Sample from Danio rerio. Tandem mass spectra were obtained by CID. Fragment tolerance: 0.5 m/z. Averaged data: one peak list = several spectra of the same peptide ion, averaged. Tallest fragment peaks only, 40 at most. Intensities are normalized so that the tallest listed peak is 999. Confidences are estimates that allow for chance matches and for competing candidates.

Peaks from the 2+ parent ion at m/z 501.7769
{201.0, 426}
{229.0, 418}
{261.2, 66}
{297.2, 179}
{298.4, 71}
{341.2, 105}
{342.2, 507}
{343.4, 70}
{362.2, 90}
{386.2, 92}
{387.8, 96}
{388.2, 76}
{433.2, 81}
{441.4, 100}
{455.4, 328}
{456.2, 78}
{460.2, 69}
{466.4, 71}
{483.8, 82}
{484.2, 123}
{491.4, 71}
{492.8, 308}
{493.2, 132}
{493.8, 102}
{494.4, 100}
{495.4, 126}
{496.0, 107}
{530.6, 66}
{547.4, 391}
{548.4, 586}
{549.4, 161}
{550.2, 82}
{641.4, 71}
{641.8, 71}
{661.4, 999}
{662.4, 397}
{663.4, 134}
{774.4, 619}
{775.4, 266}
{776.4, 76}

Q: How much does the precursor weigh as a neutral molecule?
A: 1001.539 Da, the result of (m/z minus 1.00728) times 2.

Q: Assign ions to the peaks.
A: y2 +NK (261.2); y3 +T (362.2); y4 +A (433.2); y5 +D (548.4); y6 +I (661.4); y7 +L (774.4); y7^2+ (387.8); b2 +DL (229.0); b3 +L (342.2); b4 +I (455.4); b6 +DA (641.4); a2 (201.0); precursor-18^2+ (492.8); b4 iso1 (456.2); y5 iso1 (549.4); y6 iso1 (662.4); y7 iso1 (775.4)

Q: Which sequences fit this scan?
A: DLLIDATNK (secure)

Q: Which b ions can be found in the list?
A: b2, b3, b4 and b6.

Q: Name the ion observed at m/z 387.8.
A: The peak at m/z 387.8 is y7^2+: the last 7 residues (LIDATNK), charge 2+.

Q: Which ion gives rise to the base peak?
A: The ion at m/z 661.4 is y6, corresponding to the last 6 residues (IDATNK), charge 1+.